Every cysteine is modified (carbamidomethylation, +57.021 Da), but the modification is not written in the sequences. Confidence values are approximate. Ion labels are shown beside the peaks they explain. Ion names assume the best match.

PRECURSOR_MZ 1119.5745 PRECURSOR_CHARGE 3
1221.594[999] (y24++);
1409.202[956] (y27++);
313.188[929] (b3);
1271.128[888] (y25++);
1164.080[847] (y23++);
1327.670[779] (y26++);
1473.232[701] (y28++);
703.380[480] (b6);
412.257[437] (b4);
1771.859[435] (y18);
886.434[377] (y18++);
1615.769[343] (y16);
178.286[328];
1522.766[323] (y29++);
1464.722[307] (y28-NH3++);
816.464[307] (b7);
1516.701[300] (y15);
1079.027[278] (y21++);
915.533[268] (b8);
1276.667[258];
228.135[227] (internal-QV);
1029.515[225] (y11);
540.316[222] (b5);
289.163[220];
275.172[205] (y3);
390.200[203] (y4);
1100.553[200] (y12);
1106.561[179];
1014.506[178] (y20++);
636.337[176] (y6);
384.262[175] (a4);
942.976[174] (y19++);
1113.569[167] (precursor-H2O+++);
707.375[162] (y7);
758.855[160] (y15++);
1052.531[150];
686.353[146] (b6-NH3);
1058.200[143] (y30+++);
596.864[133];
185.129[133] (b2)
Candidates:
* IAQVQYLVDGLEE[Methyl]IGVVCQQAGGHAAFVDAGK, 80%
* IAQVQYLVDGLE[Methyl]EIGVVCQQAGGHAAFVDAGK, 10%
Neutral mass: 3355.702 Da

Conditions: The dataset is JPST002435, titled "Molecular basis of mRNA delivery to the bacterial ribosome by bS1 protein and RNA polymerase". Biological source: Escherichia coli. Sample details: fraction: peptide SEC fraction 7. Digest: trypsin. For these measurements the instrument was Orbitrap Fusion Lumos and fragmentation was done by HCD.